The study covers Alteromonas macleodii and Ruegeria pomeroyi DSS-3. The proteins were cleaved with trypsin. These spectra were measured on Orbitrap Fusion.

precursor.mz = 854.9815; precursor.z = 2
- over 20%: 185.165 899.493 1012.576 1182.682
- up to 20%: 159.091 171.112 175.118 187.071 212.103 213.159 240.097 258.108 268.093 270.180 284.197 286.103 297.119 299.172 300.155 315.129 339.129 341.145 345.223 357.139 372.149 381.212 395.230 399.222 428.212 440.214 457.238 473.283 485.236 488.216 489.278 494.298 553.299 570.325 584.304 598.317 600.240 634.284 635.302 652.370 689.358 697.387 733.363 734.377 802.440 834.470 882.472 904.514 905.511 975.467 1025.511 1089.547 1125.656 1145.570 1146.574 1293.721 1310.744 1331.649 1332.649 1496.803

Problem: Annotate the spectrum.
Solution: 175.118 y1, 345.223 y3, 473.283 y4, 689.358 y6, 802.440 y7, 899.493 y8, 1012.576 y9, 1125.656 y10, 1182.682 y11, 1310.744 y12, 1496.803 y14, 213.159 b2, 270.180 b3, 399.222 b4, 584.304 b6, 697.387 b7, 882.472 y8-NH3, 1293.721 y12-NH3, 381.212 b4-H2O, 185.165 a2, 171.112 internal-IG, 187.071 internal-GE, 240.097 internal-EQ-H2O, 258.108 internal-EQ, 284.197 internal-GLL, 297.119 internal-GEQ-H2O, 299.172 internal-QGL, 300.155 internal-IGE, 315.129 internal-GEQ, 372.149 internal-GEQG, 428.212 internal-IGEQ

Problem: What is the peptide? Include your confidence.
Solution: {"VIGEQGLLPLSEQVAR": 0.99}

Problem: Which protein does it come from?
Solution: Uncharacterized protein (SPO3312, Q5LNA0, Ruegeria pomeroyi), residues 117 to 132.

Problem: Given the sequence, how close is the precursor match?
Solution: The expected m/z is 854.9832, making the error -2.0 ppm.

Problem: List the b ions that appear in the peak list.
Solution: b2, b3, b4, b6 and b7.